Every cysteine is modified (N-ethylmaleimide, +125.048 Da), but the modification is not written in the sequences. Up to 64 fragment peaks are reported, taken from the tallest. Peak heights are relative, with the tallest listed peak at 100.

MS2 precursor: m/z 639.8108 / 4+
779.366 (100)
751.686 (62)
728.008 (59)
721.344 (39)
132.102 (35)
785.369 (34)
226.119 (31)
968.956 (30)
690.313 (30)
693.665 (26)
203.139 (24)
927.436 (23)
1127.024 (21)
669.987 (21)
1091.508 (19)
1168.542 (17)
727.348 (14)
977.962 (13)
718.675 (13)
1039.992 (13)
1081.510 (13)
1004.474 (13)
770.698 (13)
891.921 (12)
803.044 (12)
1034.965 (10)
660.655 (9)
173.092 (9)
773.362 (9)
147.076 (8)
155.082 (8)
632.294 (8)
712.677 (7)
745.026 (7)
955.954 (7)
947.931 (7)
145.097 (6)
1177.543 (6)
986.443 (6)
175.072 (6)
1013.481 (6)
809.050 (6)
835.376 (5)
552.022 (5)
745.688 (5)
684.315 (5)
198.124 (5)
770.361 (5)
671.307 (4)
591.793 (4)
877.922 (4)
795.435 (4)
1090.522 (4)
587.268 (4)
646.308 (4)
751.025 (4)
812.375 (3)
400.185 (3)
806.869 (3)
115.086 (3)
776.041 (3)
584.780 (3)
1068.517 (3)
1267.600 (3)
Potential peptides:
- SSPQPQSHHPYANPRPDDGIATAL (90%)
PTMs: none | Monoisotopic mass: 2555.2153 Da | Precursor error: -0.5 ppm | Share of listed intensity explained: 39% | Precursor neutral mass: 2555.214 Da | Order not fixed by the main ion series: P3-Q4, P5-H9, P10-D18
Interpreted peaks:
132.102: y1+
147.076: a2+
175.072: b2+
203.139: y2+
400.185: b4+
587.268: internal-PQSHH
671.307: b18+++
690.313: b19+++
728.008: b20+++
751.686: b21+++
785.369: b22+++
809.050: b23+++
986.443: b9+
1034.965: b19++
1091.508: b20++
1127.024: b21++
1168.542: b22-H2O++
1177.543: b22++

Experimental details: Organisms in this study: Yarrowia lipolytica and Rhodotorula toruloides. Conditions of this sample: strain: IFO0880; material: cells; method: label-free data-dependent acquisition, Orbitrap Fusion Lumos. Protease: trypsin. Acquired with HCD fragmentation.